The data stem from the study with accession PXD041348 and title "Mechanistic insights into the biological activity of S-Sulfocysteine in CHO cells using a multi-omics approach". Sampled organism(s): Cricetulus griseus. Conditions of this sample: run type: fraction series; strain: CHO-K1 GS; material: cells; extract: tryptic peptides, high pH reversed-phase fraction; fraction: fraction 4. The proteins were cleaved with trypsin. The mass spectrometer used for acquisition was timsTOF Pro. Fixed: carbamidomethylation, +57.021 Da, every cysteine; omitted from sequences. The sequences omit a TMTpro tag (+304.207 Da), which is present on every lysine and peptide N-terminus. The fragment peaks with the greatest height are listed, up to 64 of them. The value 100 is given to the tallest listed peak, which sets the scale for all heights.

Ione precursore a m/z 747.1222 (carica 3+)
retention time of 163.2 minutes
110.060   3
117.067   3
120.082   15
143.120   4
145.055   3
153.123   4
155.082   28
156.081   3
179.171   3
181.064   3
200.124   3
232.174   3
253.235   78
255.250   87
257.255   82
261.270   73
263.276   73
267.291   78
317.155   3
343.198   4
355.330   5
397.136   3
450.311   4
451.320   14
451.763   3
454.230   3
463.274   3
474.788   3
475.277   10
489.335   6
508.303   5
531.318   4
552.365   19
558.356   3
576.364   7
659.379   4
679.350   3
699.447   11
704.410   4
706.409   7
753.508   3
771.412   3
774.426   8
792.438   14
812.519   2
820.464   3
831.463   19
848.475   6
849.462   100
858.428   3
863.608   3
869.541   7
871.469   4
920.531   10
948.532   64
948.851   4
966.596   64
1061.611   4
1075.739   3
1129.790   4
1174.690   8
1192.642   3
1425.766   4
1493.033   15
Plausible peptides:
* AISESGVILVPGLFTK | very high
PTMs: only the fixed ones
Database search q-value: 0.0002
Precursor neutral mass: 2238.345 Da
Order not fixed by the main ion series: A1-I2, E4-S5
Peaks accounted for:
- imm. F, 120.082
- y1, 451.320
- y6-H2O++, 474.788
- b2, 489.335
- y2, 552.365
- b3-H2O, 558.356
- b3, 576.364
- y3, 699.447
- b5-H2O, 774.426
- b5, 792.438
- y4, 812.519
- b6-H2O, 831.463
- b6, 849.462
- y5, 869.541
- a7, 920.531
- b7, 948.532
- y6, 966.596
- b8, 1061.611
- b9, 1174.690